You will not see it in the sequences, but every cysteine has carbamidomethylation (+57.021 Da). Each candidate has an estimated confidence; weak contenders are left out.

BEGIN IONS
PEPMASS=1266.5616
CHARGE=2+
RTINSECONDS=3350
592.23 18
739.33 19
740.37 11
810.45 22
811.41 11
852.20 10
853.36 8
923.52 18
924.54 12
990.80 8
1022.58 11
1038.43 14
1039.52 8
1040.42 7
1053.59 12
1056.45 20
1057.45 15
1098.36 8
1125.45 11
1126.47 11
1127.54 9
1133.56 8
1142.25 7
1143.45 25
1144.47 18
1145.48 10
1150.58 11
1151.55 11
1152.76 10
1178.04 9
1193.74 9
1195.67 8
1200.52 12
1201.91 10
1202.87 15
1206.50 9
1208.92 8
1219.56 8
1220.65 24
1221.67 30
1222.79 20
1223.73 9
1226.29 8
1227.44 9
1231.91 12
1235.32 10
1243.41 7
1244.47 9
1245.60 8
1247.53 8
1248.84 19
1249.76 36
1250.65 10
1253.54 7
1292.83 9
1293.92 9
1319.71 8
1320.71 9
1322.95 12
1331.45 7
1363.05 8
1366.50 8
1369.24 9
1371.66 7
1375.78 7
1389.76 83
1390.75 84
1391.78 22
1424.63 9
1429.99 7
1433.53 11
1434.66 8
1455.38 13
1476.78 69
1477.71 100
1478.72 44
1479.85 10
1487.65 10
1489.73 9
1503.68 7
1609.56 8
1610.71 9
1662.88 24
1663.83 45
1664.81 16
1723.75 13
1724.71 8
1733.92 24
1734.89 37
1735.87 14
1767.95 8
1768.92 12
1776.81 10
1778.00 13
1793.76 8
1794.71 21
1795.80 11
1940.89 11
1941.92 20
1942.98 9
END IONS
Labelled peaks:
592.23  y6
739.33  y7
810.45  y8
923.52  y9
1022.58  y10
1150.58  y11
1221.67  y12
1292.83  y13
1389.76  y14
1476.78  y15
1662.88  y16
1733.92  y17
1056.45  b8
1143.45  b9
1793.76  b16
1940.89  b17
1133.56  y11-NH3
1371.66  y14-H2O
1038.43  b8-H2O
1125.45  b9-H2O
1776.81  b16-NH3
740.37  y7 13C
811.41  y8 13C
924.54  y9 13C
1039.52  b8-H2O 13C
1057.45  b8 13C
1144.47  b9 13C
1222.79  y12 13C
1293.92  y13 13C
1390.75  y14 13C
1778.00  b16-NH3 13C
Assignment: SYCECVAWSPAAQVLAFGGDDTK (prob. 99%)
Formula: C110H162N28O37S2; Bonds covered: 12 of 22; Protein match: Uncharacterized protein (CHLRE_12g559850v5, A8JHR3); Residues: 308-330; Organism: Chlamydomonas reinhardtii; Observed mass: 2531.109 Da

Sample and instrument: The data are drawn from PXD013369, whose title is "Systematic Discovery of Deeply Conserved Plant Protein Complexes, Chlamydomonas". This one is from Chlamydomonas reinhardtii. Recorded for this sample: run type: fraction series; material: whole cells; fraction: 50. The protease used was trypsin. The fragmentation method was CID. The fragment scans are low resolution (about ±0.5 m/z).